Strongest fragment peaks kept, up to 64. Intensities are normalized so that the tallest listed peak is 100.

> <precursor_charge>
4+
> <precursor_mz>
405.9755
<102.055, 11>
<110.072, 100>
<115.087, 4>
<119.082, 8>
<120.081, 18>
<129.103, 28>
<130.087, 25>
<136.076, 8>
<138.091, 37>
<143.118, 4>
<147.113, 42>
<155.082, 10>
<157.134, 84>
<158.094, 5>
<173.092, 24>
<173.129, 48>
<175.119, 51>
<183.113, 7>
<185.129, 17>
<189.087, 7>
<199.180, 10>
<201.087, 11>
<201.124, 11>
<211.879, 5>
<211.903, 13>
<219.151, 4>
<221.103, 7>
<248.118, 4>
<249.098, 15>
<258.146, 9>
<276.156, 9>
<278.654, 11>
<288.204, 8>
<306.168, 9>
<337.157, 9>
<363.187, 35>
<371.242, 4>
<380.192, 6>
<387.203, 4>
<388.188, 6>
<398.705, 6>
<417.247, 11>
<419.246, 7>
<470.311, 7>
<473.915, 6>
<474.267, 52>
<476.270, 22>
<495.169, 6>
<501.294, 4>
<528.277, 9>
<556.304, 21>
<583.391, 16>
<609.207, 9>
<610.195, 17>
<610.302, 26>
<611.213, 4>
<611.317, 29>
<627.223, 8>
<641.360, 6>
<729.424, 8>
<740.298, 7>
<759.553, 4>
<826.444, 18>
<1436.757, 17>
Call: AILREEIANHGLER (99%)
PTMs: none
Molecular formula: C69H117N23O22
Calculated mass: 1619.8744 Da
Matched intensity: 42%
Cleavages seen: 7 of 13
Protein match: GMP synthase [glutamine-hydrolyzing] (guaA, P29727)
Position in protein: 417-430
Taxon: Bacillus subtilis
Neutral mass: 1619.873 Da
Residues whose order the peaks leave open: A1-I2, L3-I7, L12-E13
Fragment ions:
mz,ion
175.119,y1+
417.247,y3+
474.267,y4+
611.317,y5+
306.168,y5++
363.187,y6++
398.705,y7++
1436.757,y12+
185.129,b2+
158.094,y1-NH3+
219.151,b4-NH3++
157.134,a2+
528.277,internal LREE
102.055,imm. E
110.072,imm. H

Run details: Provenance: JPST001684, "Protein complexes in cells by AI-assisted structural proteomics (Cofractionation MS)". Organism: Bacillus subtilis subsp. subtilis str. 168. Conditions of this sample: strain: 168. Digest: trypsin. The mass spectrometer was Q Exactive.